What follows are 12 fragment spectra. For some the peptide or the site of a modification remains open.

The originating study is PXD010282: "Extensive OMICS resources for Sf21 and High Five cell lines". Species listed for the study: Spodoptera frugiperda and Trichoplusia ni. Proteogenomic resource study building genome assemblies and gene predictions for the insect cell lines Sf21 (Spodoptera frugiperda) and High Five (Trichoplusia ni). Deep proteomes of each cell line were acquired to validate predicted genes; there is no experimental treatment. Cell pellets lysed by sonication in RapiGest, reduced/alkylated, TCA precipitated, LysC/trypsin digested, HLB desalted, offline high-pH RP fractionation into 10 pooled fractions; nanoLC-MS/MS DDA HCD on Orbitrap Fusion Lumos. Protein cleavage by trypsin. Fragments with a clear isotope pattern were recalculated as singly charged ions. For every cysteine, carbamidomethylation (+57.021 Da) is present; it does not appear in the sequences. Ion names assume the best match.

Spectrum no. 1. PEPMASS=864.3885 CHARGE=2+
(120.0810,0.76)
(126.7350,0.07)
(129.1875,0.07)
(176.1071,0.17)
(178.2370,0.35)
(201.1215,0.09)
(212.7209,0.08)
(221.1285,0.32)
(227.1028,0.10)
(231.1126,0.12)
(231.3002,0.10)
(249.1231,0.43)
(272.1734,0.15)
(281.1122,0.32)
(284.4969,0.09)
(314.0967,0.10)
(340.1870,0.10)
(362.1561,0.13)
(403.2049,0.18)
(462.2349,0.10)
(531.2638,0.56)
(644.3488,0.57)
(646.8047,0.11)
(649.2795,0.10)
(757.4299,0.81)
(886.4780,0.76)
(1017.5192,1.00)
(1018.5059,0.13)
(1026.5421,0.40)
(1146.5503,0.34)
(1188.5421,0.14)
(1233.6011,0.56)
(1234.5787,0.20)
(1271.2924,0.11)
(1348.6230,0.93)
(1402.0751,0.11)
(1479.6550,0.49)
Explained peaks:
403.2049 y3 +NNR
531.2638 y4 +Q
644.3488 y5 +L
757.4299 y6 +L
886.4780 y7 +E
1017.5192 y8 +M
1146.5503 y9 +E
1233.6011 y10 +S
1348.6230 y11 +D
1479.6550 y12 +M
249.1231 b2 +FT
231.1126 b2-H2O
362.1561 b3-H2O
221.1285 a2
120.0810 imm. F
Leading candidate: FTMDSEMELLQNNR
Confidence: 0.99
Matched intensity: 71%
From protein: LOW QUALITY PROTEIN: nuclear pore complex protein Nup205 (LOC113493667, A0A7E5VGK5)
Location: 194-207

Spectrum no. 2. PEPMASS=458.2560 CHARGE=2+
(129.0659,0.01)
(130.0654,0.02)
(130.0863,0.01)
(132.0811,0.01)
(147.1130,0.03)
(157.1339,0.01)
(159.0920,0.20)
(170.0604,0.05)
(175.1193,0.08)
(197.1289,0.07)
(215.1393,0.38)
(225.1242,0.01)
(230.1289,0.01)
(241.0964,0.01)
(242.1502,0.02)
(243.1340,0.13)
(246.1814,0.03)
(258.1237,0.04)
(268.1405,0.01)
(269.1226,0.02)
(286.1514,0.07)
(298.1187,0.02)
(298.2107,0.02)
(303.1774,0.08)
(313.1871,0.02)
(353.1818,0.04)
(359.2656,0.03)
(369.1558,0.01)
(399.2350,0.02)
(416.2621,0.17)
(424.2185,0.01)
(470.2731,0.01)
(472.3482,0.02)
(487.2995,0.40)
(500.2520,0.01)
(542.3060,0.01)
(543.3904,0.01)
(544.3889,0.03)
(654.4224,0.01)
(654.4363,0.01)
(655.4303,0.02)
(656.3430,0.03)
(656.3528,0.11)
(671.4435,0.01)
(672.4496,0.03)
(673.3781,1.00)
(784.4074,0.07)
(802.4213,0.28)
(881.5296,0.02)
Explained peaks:
175.1193 y1 +R
303.1774 y2 +Q
416.2621 y3 +I
487.2995 y4 +A
673.3781 y5 +W
802.4213 y6 +E
243.1340 b2 +LE
500.2520 b4 +WA
286.1514 y2-NH3
399.2350 y3-NH3
470.2731 y4-NH3
656.3528 y5-NH3
784.4074 y6-H2O
225.1242 b2-H2O
215.1393 a2
230.1289 internal WA-CO
242.1502 internal IQ
258.1237 internal WA
313.1871 internal AIQ
159.0920 imm. W
Leading candidate: LEWAIQR
Confidence: 0.99
Matched intensity: 83%
From protein: hydroxyacylglutathione hydrolase (LOC113494704, A0A7E5VKU9)
Location: 268-274

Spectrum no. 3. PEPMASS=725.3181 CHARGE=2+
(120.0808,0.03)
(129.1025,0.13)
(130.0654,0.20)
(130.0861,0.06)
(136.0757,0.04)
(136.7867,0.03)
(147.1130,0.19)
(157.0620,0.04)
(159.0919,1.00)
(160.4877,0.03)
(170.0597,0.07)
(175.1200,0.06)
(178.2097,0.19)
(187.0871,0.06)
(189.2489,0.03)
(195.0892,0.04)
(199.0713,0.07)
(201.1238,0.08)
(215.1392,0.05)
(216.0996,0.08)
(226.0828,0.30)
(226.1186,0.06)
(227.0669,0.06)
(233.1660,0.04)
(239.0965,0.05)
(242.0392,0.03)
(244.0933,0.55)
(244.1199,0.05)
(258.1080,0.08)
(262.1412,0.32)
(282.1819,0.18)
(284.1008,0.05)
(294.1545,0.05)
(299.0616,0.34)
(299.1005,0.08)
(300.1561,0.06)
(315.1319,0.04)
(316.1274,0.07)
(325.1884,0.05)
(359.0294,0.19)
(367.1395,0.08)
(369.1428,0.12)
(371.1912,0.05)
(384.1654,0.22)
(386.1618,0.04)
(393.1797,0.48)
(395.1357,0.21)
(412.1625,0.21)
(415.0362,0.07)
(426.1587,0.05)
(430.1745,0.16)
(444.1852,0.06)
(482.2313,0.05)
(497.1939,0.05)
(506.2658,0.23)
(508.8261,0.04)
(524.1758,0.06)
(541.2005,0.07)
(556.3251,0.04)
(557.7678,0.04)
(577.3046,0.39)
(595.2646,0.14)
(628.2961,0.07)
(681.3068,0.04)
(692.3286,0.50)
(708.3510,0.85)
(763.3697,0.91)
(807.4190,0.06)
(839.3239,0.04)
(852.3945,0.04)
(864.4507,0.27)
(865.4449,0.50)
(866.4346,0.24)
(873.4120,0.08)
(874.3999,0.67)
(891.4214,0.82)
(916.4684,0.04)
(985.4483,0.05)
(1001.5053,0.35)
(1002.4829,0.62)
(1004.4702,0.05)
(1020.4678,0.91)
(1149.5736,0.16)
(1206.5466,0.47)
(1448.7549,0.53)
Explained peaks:
147.1130 y1 +K
262.1412 y2 +D
393.1797 y3 +M
506.2658 y4 +L
577.3046 y5 +A
692.3286 y6 +D
763.3697 y7 +A
891.4214 y8 +Q
1020.4678 y9 +E
1206.5466 y10 +W
244.0933 b2 +EN
430.1745 b3 +W
129.1025 y1-H2O
130.0861 y1-NH3
873.4120 y8-H2O
874.3999 y8-NH3
595.2646 y10-NH3^2+
226.0828 b2-H2O
227.0669 b2-NH3
412.1625 b3-H2O
541.2005 b4-H2O
216.0996 a2
258.1080 internal EQ
300.1561 internal DAL
315.1319 internal QAD
316.1274 internal WE
371.1912 internal ADAL
444.1852 internal WEQ
159.0919 imm. W
Leading candidate: ENWEQADALMDK
Confidence: 0.99
Matched intensity: 56%
From protein: Venom serine carboxypeptidase-like (LOC113494514, A0A7E5VK43)
Location: 48-59

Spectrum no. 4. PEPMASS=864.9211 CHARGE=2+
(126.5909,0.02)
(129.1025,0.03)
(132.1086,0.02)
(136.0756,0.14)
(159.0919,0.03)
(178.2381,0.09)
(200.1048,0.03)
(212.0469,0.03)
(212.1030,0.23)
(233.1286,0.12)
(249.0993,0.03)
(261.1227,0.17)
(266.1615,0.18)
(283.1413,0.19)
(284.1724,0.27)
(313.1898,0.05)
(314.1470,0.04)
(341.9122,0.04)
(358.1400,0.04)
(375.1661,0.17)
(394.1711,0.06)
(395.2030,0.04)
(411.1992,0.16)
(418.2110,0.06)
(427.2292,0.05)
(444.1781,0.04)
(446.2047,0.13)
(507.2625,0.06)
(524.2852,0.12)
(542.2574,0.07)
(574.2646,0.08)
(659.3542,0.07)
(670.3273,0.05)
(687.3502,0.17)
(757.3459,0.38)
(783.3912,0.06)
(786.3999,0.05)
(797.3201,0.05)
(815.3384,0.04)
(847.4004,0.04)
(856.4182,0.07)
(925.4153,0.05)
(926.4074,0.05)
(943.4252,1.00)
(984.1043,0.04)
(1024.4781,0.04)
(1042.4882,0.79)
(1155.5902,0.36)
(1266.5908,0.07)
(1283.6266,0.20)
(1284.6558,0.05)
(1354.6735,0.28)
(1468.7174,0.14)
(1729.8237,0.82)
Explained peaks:
284.1724 y2 +HK
542.2574 y4 +EE
670.3273 y5 +Q
757.3459 y6 +S
943.4252 y7 +W
1042.4882 y8 +V
1155.5902 y9 +L
1283.6266 y10 +Q
1354.6735 y11 +A
1468.7174 y12 +N
783.3912 y13^2+ +P
261.1227 b2 +YP
375.1661 b3 +N
446.2047 b4 +A
574.2646 b5 +Q
687.3502 b6 +L
786.3999 b7 +V
129.1025 y1-H2O
266.1615 y2-H2O
395.2030 y3-H2O
925.4153 y7-H2O
926.4074 y7-NH3
1024.4781 y8-H2O
1266.5908 y10-NH3
358.1400 b3-NH3
233.1286 a2
418.2110 a4
659.3542 a6
856.4182 precursor-NH3^2+
200.1048 internal AQ
212.1030 internal PN
283.1413 internal PNA
314.1470 internal NAQ
411.1992 internal PNAQ
427.2292 internal NAQL
524.2852 internal PNAQL
136.0756 imm. Y
159.0919 imm. W
Leading candidate: YPNAQLVWSQEEHK
Confidence: 0.99
Matched intensity: 81%
From protein: 2-oxoglutarate dehydrogenase, mitochondrial (LOC113495459, A0A7E5VP95)
Location: 958-971

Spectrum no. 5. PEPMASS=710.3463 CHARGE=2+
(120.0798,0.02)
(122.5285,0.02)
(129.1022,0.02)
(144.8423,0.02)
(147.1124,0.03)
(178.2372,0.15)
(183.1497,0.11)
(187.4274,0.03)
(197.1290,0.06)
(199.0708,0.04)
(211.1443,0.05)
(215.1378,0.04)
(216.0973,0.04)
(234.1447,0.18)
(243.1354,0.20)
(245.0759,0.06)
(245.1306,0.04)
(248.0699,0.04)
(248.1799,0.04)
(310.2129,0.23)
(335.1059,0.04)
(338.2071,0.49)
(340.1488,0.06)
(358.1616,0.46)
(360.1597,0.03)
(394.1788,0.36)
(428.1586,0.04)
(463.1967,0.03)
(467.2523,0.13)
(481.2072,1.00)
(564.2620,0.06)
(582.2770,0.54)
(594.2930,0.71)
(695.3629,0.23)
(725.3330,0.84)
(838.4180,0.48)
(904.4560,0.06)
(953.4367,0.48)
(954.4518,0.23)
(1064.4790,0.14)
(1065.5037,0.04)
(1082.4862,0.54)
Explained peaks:
147.1124 y1 +K
234.1447 y2 +S
394.1788 y3 +C
481.2072 y4 +S
594.2930 y5 +L
725.3330 y6 +M
838.4180 y7 +L
953.4367 y8 +D
1082.4862 y9 +E
338.2071 b3 +[Gln->pyro-Glu]-QLI
467.2523 b4 +E
582.2770 b5 +D
695.3629 b6 +L
129.1022 y1-H2O
463.1967 y4-H2O
1064.4790 y9-H2O
564.2620 b5-H2O
197.1290 a2
310.2129 a3
215.1378 internal IE-CO
243.1354 internal IE
245.0759 internal ED
245.1306 internal LM
248.0699 internal SC
340.1488 internal IED-H2O
358.1616 internal IED
360.1597 internal DLM
Leading candidate: [Gln->pyro-Glu]-QLIEDLMLSCSK
Confidence: 0.99
Matched intensity: 89%

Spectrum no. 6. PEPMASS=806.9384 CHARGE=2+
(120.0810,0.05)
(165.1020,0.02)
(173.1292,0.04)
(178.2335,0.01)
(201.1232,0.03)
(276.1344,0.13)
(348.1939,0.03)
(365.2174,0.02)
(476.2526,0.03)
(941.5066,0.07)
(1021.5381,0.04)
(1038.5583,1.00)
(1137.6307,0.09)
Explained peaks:
201.1232 b2 +VT
348.1939 b3 +F
1038.5583 b9
173.1292 a2
120.0810 imm. F
Leading candidate: VTFDLVYVTTNKGR
Confidence: 0.35
Competing matches: ISFFSKLSLNNSQK [0.25]; other [0.40]
Different peptides fit this precursor.

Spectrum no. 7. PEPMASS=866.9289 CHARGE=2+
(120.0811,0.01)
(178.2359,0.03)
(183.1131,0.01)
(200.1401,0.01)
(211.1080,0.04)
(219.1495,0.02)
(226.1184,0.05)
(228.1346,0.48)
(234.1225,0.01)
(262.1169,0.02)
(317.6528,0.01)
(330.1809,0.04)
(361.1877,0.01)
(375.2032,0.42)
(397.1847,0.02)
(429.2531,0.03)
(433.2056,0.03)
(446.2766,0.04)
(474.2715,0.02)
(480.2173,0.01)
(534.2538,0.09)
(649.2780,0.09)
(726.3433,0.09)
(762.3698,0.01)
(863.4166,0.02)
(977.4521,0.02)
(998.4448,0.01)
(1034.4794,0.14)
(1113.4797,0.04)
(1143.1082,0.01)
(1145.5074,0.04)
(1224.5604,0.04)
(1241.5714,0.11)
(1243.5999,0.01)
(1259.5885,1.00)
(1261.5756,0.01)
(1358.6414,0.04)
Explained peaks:
433.2056 y4
534.2538 y5 +T
649.2780 y6 +D
762.3698 y7 +I
863.4166 y8 +T
977.4521 y9 +N
1034.4794 y10 +G
1259.5885 y12 +PQ
1358.6414 y13 +V
228.1346 b2 +IN
375.2032 b3 +F
474.2715 b4 +V
1145.5074 y11-NH3
1241.5714 y12-H2O
211.1080 b2-NH3
200.1401 a2
446.2766 a4
226.1184 internal PQ
234.1225 internal NF-CO
262.1169 internal NF
361.1877 internal NFV
397.1847 internal PQGN
120.0811 imm. F
Leading candidate: INFVPQGNTIDTGNDK
Confidence: 0.99
Matched intensity: 88%
From protein: Uncharacterized protein LOC113504102 (LOC113504102, A0A7E5WMQ4)
Location: 137-152

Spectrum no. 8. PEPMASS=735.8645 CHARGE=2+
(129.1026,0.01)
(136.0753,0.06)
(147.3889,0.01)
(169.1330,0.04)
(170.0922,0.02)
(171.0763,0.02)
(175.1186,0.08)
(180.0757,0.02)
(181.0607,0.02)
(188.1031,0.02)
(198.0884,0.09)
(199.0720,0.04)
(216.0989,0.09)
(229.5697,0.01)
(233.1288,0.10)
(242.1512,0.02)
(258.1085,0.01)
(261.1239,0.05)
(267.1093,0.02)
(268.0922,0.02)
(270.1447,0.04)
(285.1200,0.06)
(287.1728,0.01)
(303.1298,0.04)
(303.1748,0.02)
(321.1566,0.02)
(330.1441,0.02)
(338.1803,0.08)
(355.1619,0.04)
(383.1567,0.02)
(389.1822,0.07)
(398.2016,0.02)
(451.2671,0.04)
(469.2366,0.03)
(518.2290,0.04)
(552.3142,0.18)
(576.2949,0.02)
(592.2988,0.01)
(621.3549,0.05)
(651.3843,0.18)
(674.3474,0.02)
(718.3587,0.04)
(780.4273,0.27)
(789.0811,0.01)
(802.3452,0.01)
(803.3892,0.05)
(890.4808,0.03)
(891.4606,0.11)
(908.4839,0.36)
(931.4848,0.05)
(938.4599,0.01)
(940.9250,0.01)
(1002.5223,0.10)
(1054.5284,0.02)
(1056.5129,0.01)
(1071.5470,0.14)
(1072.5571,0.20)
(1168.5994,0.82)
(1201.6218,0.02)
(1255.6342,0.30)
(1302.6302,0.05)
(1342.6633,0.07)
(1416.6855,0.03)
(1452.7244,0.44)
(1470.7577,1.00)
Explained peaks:
175.1186 y1 +R
338.1803 y2 +Y
451.2671 y3 +I
552.3142 y4 +T
651.3843 y5 +V
780.4273 y6 +E
908.4839 y7 +Q
1071.5470 y8 +Y
1168.5994 y9 +P
1255.6342 y10 +S
1342.6633 y11 +S
216.0989 b2 +QS
303.1298 b3 +S
321.1566 y2-NH3
890.4808 y7-H2O
891.4606 y7-NH3
1054.5284 y8-NH3
576.2949 y9-NH3^2+
198.0884 b2-H2O
199.0720 b2-NH3
285.1200 b3-H2O
383.1567 b4-NH3
188.1031 a2
233.1288 internal PY-CO
258.1085 internal QE
261.1239 internal PY
389.1822 internal PYQ
136.0753 imm. Y
Leading candidate: QSSPYQEVTIYR
Confidence: 0.99
Matched intensity: 57%

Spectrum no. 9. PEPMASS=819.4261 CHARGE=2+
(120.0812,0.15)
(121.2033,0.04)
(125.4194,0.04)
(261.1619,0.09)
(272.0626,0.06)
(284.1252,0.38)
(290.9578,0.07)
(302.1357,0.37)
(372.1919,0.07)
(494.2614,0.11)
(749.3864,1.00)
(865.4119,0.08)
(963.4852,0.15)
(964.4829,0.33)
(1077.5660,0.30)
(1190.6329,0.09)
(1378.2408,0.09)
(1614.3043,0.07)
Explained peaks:
494.2614 y4
749.3864 y7 +PSA
963.4852 y9 +VD
302.1357 b3 +DSV
284.1252 b3-H2O
261.1619 internal FL
120.0812 imm. F
Leading candidate: DSVFLIVDPSAFAEK
Confidence: 0.90
Matched intensity: 64%

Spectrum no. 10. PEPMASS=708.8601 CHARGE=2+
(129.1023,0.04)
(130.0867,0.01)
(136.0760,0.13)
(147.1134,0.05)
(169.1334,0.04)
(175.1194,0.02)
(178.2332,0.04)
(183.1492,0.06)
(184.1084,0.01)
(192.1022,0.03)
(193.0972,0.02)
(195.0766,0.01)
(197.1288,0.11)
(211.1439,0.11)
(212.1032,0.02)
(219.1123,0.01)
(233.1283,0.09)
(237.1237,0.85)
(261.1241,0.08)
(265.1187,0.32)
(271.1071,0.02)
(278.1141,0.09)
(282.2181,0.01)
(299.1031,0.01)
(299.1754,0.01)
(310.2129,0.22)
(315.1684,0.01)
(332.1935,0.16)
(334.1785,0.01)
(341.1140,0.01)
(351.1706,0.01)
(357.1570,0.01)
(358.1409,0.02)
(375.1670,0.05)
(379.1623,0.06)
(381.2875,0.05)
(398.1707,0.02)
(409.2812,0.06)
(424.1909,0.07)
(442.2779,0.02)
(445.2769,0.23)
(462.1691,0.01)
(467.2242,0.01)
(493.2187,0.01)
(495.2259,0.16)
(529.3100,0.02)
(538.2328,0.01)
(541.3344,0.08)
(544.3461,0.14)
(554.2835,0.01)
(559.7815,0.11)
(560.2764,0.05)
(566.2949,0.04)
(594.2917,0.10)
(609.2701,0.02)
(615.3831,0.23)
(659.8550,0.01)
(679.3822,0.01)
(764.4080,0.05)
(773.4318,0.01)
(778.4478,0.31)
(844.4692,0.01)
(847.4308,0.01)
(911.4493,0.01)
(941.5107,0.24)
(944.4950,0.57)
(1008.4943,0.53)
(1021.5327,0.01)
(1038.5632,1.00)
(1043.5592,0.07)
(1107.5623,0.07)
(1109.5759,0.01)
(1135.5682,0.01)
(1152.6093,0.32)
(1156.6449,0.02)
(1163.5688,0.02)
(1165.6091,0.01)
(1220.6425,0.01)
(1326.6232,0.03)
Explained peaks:
147.1134 y1 +K
332.1935 y3 +GQ
445.2769 y4 +L
544.3461 y5 +V
615.3831 y6 +A
778.4478 y7 +Y
941.5107 y8 +Y
1038.5632 y9 +P
1152.6093 y10 +N
265.1187 b2 +TY
379.1623 b3 +N
129.1023 y1-H2O
130.0867 y1-NH3
315.1684 y3-NH3
1021.5327 y9-NH3
237.1237 a2
351.1706 a3
184.1084 internal NP-CO
212.1032 internal NP
233.1283 internal PY-CO
261.1241 internal PY
278.1141 internal YN
334.1785 internal YAV
375.1670 internal YNP
398.1707 internal YYA
424.1909 internal PYY
495.2259 internal PYYA
538.2328 internal YNPY
594.2917 internal PYYAV
136.0760 imm. Y
Leading candidate: TYNPYYAVLGQK
Confidence: 0.99
Matched intensity: 64%

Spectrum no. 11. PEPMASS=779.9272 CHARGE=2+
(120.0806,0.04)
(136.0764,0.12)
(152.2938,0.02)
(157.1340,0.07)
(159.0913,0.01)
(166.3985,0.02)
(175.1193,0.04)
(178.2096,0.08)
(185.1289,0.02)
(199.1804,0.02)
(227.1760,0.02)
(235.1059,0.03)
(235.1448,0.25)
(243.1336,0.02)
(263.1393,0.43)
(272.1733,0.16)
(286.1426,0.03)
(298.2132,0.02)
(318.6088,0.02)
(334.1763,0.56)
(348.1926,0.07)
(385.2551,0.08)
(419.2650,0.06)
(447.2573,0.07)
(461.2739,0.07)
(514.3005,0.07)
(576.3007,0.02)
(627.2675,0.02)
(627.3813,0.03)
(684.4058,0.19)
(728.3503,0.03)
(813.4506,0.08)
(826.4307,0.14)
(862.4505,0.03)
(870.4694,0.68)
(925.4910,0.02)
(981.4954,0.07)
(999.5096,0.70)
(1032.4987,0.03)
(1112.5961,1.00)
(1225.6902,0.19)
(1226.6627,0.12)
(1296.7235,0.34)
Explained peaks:
175.1193 y1 +R
272.1733 y2 +P
385.2551 y3 +I
514.3005 y4 +E
627.3813 y5 +I
684.4058 y6 +G
813.4506 y7 +E
870.4694 y8 +G
999.5096 y9 +E
1112.5961 y10 +L
1225.6902 y11 +I
1296.7235 y12 +A
263.1393 b2 +VY
334.1763 b3 +A
447.2573 b4 +I
981.4954 y9-H2O
235.1448 a2
419.2650 a4
157.1340 internal AI-CO
185.1289 internal AI
199.1804 internal IL-CO
227.1760 internal IL
235.1059 internal YA
243.1336 internal LE
298.2132 internal AIL
348.1926 internal YAI
461.2739 internal YAIL
136.0764 imm. Y
Leading candidate: VYAILEGEGIEIPR
Confidence: 0.99
Matched intensity: 90%

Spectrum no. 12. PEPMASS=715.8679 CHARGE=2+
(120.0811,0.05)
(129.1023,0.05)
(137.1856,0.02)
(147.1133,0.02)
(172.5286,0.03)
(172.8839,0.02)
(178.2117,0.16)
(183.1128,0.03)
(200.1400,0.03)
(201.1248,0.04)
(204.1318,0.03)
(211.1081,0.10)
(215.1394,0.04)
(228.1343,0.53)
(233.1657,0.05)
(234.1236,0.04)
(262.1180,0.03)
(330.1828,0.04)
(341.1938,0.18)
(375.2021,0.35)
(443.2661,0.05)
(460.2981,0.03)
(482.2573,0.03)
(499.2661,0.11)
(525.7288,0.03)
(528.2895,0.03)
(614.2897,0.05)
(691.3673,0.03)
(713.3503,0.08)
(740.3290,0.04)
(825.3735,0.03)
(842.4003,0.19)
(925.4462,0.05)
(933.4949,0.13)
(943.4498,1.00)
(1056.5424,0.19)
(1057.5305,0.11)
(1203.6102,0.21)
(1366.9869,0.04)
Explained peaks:
147.1133 y1 +K
204.1318 y2 +G
341.1938 y3 +H
499.2661 y5 +SA
614.2897 y6 +D
713.3503 y7 +V
842.4003 y8 +E
943.4498 y9 +T
1056.5424 y10 +I
1203.6102 y11 +F
228.1343 b2 +LN
375.2021 b3 +F
129.1023 y1-H2O
825.3735 y8-NH3
925.4462 y9-H2O
211.1081 b2-NH3
200.1400 a2
215.1394 internal IT
234.1236 internal NF-CO
262.1180 internal NF
120.0811 imm. F
Leading candidate: LNFITEVDSAHGK
Confidence: 0.99
Matched intensity: 79%
From protein: GRIP and coiled-coil domain-containing protein 2-like isoform X1 (LOC113492738, A0A7E5VCZ7)
Location: 87-99